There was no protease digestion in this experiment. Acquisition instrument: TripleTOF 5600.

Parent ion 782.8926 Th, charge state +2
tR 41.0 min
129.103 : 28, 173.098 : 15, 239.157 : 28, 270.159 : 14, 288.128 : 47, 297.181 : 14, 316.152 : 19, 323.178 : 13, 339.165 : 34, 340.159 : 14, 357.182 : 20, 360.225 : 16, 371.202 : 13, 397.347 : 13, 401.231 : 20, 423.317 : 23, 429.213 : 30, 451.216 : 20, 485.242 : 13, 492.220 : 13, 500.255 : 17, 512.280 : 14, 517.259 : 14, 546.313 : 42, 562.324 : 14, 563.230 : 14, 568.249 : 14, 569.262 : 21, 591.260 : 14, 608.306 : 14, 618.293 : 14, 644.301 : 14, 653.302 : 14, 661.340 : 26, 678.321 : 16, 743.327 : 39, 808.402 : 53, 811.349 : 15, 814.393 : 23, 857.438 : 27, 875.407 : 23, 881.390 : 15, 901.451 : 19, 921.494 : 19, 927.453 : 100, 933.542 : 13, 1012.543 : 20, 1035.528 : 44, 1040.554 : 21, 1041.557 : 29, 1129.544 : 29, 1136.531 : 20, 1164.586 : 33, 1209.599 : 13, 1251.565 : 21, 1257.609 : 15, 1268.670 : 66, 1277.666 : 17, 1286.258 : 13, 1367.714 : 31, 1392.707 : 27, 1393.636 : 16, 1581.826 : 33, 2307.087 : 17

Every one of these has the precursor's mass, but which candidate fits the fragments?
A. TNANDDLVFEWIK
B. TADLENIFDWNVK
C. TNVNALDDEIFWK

B, sequence TADLENIFDWNVK. Count of matched b and y ions: 1 for A, 12 for B and 3 for C.

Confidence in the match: 99%
Annotation:
- y1-H2O, 129.103
- b2, 173.098
- b3, 288.128
- internal-LEN, 357.182
- y3, 360.225
- y4, 546.313
- internal-FDWN, 563.230
- b6, 644.301
- y5, 661.340
- y6, 808.402
- y7, 921.494
- y8, 1035.528
- y9, 1164.586
- y10, 1277.666
- y11, 1392.707